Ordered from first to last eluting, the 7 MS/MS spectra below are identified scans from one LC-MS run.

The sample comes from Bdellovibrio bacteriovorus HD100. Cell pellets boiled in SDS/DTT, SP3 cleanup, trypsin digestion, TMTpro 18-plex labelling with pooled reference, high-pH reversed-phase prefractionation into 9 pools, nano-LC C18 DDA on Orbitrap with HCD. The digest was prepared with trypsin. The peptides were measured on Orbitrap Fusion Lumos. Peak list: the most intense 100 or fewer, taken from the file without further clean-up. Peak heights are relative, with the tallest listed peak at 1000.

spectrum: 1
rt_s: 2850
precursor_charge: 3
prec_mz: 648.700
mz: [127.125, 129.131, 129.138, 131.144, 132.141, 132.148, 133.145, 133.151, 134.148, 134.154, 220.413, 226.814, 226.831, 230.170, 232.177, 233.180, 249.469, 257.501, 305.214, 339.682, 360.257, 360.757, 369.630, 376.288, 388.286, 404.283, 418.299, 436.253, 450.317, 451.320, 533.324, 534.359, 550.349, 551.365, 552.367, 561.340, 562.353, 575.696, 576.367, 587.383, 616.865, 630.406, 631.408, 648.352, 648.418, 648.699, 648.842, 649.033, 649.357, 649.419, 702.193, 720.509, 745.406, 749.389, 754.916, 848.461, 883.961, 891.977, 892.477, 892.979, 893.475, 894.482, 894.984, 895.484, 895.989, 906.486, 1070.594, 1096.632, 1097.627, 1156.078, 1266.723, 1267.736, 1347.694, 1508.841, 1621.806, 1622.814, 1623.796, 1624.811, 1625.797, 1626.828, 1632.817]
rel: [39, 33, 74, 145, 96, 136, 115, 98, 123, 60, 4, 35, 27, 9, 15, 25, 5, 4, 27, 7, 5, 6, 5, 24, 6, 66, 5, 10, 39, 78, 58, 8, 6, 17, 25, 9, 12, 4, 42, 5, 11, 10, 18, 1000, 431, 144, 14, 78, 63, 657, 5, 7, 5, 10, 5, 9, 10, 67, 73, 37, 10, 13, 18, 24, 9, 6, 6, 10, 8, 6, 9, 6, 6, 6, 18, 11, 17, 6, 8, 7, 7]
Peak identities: 720.509 -> y3; 360.757 -> y3++; 1096.632 -> y7; 1266.723 -> y9; 1508.841 -> y11; 754.916 -> y11++; 436.253 -> b1; 749.389 -> b4; 848.461 -> b5; 648.699 -> prec+++; 305.214 -> intact tag; 127.125 -> reporter; 129.131 -> reporter; 129.138 -> reporter; 131.144 -> reporter; 132.141 -> reporter; 132.148 -> reporter; 133.145 -> reporter; 133.151 -> reporter; 134.148 -> reporter; 134.154 -> reporter; 649.033 -> prec+++ isotope; 1097.627 -> y7 isotope; 1267.736 -> y9 isotope
Proposed sequence: (tmtpro)-MQNAVSSSDK(tmtpro)IR
Probability: 0.90
Close rivals: none in contention
Modifications: a TMTpro tag on the N-terminus and a TMTpro tag on K10; Monoisotopic mass: 1943.0755 Da; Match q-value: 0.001

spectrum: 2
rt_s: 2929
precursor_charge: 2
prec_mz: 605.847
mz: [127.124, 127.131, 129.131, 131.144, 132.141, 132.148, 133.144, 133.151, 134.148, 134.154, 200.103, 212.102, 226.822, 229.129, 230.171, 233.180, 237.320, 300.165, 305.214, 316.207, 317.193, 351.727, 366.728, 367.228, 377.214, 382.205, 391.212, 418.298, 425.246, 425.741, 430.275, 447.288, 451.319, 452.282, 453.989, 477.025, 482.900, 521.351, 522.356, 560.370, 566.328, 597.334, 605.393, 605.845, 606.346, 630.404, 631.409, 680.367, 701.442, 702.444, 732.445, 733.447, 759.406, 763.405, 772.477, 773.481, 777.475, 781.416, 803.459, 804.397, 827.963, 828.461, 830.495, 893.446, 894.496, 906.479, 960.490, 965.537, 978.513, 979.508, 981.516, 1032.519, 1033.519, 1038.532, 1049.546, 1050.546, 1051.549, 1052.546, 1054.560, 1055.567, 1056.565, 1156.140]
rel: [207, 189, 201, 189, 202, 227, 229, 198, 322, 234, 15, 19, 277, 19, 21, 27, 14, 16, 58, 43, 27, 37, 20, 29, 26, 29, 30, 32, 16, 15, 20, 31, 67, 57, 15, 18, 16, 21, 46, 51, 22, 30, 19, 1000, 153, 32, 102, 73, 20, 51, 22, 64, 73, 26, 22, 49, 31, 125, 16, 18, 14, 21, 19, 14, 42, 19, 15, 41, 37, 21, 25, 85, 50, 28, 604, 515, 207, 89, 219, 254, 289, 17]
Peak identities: 317.193 -> y3; 430.275 -> y4; 759.406 -> y8; 452.282 -> b1; 566.328 -> b3; 680.367 -> b4; 781.416 -> b5; 894.496 -> b6; 965.537 -> b7; 229.129 -> y2-NH3; 300.165 -> y3-NH3; 763.405 -> b5-H2O; 597.334 -> prec-NH3++; 605.845 -> prec++; 305.214 -> intact tag; 127.124 -> reporter; 127.131 -> reporter; 129.131 -> reporter; 131.144 -> reporter; 132.141 -> reporter; 132.148 -> reporter; 133.144 -> reporter; 133.151 -> reporter; 134.148 -> reporter; 134.154 -> reporter; 606.346 -> prec++ isotope
Proposed sequence: (tmtpro)-FGGNTIAAR
Probability: 0.99
Close rivals: none in contention
Modifications: a TMTpro tag on the N-terminus; Monoisotopic mass: 1209.6791 Da; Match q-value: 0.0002

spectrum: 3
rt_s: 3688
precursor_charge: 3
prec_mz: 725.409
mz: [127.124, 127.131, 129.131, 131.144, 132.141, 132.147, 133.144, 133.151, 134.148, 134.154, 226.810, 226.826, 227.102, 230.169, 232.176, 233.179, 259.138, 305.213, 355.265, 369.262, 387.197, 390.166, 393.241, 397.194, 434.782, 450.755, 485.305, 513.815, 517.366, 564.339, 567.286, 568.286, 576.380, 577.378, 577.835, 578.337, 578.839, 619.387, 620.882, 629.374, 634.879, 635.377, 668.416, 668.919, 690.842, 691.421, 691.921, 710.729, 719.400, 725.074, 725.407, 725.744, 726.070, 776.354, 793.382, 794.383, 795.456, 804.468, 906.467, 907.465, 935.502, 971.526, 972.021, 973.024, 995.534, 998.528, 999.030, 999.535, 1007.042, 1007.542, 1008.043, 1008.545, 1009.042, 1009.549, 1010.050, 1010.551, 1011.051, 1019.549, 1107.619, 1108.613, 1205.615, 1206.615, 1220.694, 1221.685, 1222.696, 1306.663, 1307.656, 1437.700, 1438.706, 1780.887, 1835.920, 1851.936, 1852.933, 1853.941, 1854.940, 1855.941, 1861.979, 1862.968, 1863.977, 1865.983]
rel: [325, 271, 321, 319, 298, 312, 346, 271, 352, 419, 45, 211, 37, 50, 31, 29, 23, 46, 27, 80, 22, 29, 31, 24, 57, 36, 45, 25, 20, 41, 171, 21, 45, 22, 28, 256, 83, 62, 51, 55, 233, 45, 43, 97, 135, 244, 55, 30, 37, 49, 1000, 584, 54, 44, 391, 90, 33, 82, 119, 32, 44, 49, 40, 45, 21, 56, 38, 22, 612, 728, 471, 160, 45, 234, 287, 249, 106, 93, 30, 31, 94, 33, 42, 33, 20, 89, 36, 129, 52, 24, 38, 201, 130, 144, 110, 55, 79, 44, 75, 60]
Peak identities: 567.286 -> y4; 793.382 -> y6; 397.194 -> y6++; 906.467 -> y7; 1019.549 -> y8; 1205.615 -> y10; 1306.663 -> y11; 1437.700 -> y12; 369.262 -> b1++; 434.782 -> b2++; 485.305 -> b3++; 513.815 -> b4++; 578.337 -> b5++; 634.879 -> b6++; 691.421 -> b7++; 804.468 -> b9++; 259.138 -> y2-NH3; 387.197 -> y3-NH3; 776.354 -> y6-NH3; 795.456 -> b9-H2O++; 719.400 -> prec-H2O+++; 725.407 -> prec+++; 227.102 -> internal PE; 390.166 -> internal PEY; 305.213 -> intact tag; 127.124 -> reporter; 127.131 -> reporter; 129.131 -> reporter; 131.144 -> reporter; 132.141 -> reporter; 132.147 -> reporter; 133.144 -> reporter; 133.151 -> reporter; 134.148 -> reporter; 134.154 -> reporter; 568.286 -> y4 isotope; 578.839 -> b5++ isotope; 635.377 -> b6++ isotope; 691.921 -> b7++ isotope; 725.744 -> prec+++ isotope; 794.383 -> y6 isotope; 907.465 -> y7 isotope; 1206.615 -> y10 isotope; 1307.656 -> y11 isotope; 1438.706 -> y12 isotope
Proposed sequence: (tmtpro)-K(tmtpro)MTGEILPEYQTR
Probability: 0.99
Close rivals: none in contention
Modifications: a TMTpro tag on the N-terminus and a TMTpro tag on K1; Monoisotopic mass: 2173.2062 Da; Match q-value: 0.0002

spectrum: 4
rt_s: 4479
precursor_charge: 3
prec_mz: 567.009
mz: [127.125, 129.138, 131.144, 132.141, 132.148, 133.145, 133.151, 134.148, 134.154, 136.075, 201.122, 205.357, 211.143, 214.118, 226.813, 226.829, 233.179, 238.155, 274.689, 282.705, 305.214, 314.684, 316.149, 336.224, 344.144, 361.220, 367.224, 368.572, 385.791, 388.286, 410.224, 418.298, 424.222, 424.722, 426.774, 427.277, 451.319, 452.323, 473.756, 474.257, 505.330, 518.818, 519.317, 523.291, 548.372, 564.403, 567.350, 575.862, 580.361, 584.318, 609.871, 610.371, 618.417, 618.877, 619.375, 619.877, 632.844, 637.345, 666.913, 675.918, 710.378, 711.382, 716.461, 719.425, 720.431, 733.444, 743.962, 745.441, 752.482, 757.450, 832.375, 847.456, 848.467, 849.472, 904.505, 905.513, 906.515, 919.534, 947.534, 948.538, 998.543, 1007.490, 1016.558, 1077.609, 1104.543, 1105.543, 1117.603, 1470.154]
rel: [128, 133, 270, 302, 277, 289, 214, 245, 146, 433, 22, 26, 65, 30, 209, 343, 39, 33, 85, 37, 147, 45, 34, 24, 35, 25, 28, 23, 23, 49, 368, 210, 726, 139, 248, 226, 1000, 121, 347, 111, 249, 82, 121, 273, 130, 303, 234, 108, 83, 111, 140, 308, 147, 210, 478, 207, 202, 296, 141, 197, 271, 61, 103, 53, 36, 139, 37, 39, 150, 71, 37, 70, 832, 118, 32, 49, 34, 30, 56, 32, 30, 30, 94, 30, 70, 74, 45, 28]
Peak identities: 451.319 -> y1; 564.403 -> y2; 282.705 -> y2++; 752.482 -> y4; 418.298 -> b1; 505.330 -> b2; 618.417 -> b3; 733.444 -> b4; 848.467 -> b5; 947.534 -> b6; 632.844 -> y9-NH3++; 1016.558 -> b7-H2O; 1117.603 -> b8-H2O; 919.534 -> a6; 316.149 -> internal SLD; 344.144 -> internal LDD; 305.214 -> intact tag; 127.125 -> reporter; 129.138 -> reporter; 131.144 -> reporter; 132.141 -> reporter; 132.148 -> reporter; 133.145 -> reporter; 133.151 -> reporter; 134.148 -> reporter; 134.154 -> reporter; 452.323 -> y1 isotope; 849.472 -> b5 isotope; 948.538 -> b6 isotope
Proposed sequence: (tmtpro)-ISLDDVSTIK(tmtpro)
Probability: 0.99
Close rivals: none in contention
Modifications: a TMTpro tag on the N-terminus and a TMTpro tag on K10; Monoisotopic mass: 1698.0060 Da; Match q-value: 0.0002

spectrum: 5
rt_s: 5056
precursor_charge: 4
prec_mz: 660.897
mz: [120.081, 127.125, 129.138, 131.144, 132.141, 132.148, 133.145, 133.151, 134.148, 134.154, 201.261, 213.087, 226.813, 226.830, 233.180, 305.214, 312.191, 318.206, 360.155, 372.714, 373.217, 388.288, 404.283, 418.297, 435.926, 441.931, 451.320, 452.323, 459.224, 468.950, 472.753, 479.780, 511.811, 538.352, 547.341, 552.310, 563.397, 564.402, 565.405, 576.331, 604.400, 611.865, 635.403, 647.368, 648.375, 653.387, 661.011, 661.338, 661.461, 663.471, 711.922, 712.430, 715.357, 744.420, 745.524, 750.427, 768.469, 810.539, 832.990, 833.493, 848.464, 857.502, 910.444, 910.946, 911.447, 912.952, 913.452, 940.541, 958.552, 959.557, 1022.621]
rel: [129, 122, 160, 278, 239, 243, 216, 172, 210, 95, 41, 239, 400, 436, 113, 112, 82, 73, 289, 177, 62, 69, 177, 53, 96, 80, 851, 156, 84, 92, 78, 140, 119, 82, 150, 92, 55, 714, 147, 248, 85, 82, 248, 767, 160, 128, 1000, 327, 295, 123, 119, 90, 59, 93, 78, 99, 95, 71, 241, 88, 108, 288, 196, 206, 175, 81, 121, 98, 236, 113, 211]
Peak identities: 451.320 -> y1; 538.352 -> y2; 635.403 -> y3; 318.206 -> y3++; 750.427 -> y4; 418.297 -> b1; 547.341 -> b2; 611.865 -> b5++; 711.922 -> b7++; 768.469 -> b8++; 832.990 -> b9++; 653.387 -> b6-H2O++; 305.214 -> intact tag; 127.125 -> reporter; 129.138 -> reporter; 131.144 -> reporter; 132.141 -> reporter; 132.148 -> reporter; 133.145 -> reporter; 133.151 -> reporter; 134.148 -> reporter; 134.154 -> reporter; 452.323 -> y1 isotope; 712.430 -> b7++ isotope; 833.493 -> b9++ isotope
Proposed sequence: (tmtpro)-LEDK(tmtpro)QTVLEIIDPSK(tmtpro)
Probability: 0.99
Close rivals: none in contention
Modifications: a TMTpro tag on the N-terminus, a TMTpro tag on K4 and a TMTpro tag on K15; Monoisotopic mass: 2639.5567 Da; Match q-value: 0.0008
Further peaks fit a co-eluting peptide: (tmtpro)-VGDAPITPDFVLK(tmtpro)/3 at m/z 660.73, with 564.402 -> y2; 576.331 -> b3; 647.368 -> b4; 663.471 -> y3; 744.420 -> b5; 810.539 -> y4; 857.502 -> b6; 958.552 -> b7; 1022.621 -> y6

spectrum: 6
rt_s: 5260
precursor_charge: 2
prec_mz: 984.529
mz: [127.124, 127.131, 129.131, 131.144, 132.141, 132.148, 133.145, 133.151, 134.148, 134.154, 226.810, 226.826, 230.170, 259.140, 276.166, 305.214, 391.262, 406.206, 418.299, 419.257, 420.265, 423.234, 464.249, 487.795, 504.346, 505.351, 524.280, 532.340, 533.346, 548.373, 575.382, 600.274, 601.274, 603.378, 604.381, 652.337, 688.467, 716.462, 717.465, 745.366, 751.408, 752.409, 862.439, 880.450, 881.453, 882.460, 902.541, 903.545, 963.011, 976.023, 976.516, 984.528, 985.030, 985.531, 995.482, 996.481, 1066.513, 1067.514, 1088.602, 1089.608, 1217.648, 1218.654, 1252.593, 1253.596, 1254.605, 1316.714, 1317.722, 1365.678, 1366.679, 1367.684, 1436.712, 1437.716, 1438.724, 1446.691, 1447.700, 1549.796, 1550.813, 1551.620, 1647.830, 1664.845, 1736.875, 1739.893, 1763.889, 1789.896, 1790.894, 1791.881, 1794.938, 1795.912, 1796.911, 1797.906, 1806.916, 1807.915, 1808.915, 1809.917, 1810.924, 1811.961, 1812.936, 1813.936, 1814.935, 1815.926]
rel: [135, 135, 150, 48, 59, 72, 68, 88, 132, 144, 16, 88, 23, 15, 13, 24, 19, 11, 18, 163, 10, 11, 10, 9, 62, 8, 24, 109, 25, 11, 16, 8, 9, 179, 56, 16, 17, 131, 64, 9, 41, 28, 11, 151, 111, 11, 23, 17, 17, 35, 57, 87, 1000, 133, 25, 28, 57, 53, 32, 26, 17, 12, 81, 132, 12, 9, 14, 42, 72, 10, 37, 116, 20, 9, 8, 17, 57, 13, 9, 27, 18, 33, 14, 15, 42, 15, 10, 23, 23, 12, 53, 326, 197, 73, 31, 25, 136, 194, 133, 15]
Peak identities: 276.166 -> y2; 423.234 -> y3; 524.280 -> y4; 652.337 -> y5; 751.408 -> y6; 880.450 -> y7; 995.482 -> y8; 1066.513 -> y9; 1252.593 -> y10; 1365.678 -> y11; 1436.712 -> y12; 1549.796 -> y13; 419.257 -> b1; 532.340 -> b2; 603.378 -> b3; 716.462 -> b4; 902.541 -> b5; 1088.602 -> b7; 1217.648 -> b8; 1316.714 -> b9; 259.140 -> y2-NH3; 406.206 -> y3-NH3; 862.439 -> y7-H2O; 391.262 -> a1; 504.346 -> a2; 575.382 -> a3; 688.467 -> a4; 976.023 -> prec-NH3++; 984.528 -> prec++; 305.214 -> intact tag; 127.124 -> reporter; 127.131 -> reporter; 129.131 -> reporter; 131.144 -> reporter; 132.141 -> reporter; 132.148 -> reporter; 133.145 -> reporter; 133.151 -> reporter; 134.148 -> reporter; 134.154 -> reporter; 420.265 -> b1 isotope; 505.351 -> a2 isotope; 533.346 -> b2 isotope; 604.381 -> b3 isotope; 717.465 -> b4 isotope; 752.409 -> y6 isotope; 881.453 -> y7 isotope; 882.460 -> y7 2nd isotope; 903.545 -> b5 isotope; 976.516 -> prec-NH3++ isotope; 996.481 -> y8 isotope; 1067.514 -> y9 isotope; 1089.608 -> b7 isotope; 1218.654 -> b8 isotope; 1317.722 -> b9 isotope
Proposed sequence: (tmtpro)-NIAIWADEVQTFTR
Probability: 0.99
Close rivals: none in contention
Modifications: a TMTpro tag on the N-terminus; Monoisotopic mass: 1967.0437 Da; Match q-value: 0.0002

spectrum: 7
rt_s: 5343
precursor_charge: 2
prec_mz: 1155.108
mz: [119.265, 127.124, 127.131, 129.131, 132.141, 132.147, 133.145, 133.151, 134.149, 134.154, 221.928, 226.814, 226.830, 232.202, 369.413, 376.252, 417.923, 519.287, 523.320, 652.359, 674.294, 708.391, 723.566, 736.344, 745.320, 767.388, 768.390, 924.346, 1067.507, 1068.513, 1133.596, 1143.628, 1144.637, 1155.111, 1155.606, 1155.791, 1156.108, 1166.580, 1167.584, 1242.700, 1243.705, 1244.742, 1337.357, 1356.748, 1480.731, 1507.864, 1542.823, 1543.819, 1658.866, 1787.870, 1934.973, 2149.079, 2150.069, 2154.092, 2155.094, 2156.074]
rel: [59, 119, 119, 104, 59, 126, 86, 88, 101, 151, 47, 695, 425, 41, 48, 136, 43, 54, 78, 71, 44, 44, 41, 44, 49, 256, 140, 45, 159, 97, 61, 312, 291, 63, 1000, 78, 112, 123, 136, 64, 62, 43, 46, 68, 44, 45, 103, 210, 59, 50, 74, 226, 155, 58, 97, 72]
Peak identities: 519.287 -> y5; 1143.628 -> y11; 1242.700 -> y12; 1356.748 -> y13; 1542.823 -> y14; 376.252 -> b1; 523.320 -> b2; 652.359 -> b3; 767.388 -> b4; 1067.507 -> b6; 1166.580 -> b7; 1155.111 -> prec++; 127.124 -> reporter; 127.131 -> reporter; 129.131 -> reporter; 132.141 -> reporter; 132.147 -> reporter; 133.145 -> reporter; 133.151 -> reporter; 134.149 -> reporter; 134.154 -> reporter; 768.390 -> b4 isotope; 1068.513 -> b6 isotope; 1144.637 -> y11 isotope; 1167.584 -> b7 isotope; 1243.705 -> y12 isotope
Proposed sequence: (tmtpro)-AFEDWNVPEALTIATTAR
Probability: 0.90
Close rivals: none in contention
Modifications: a TMTpro tag on the N-terminus; Monoisotopic mass: 2308.2024 Da; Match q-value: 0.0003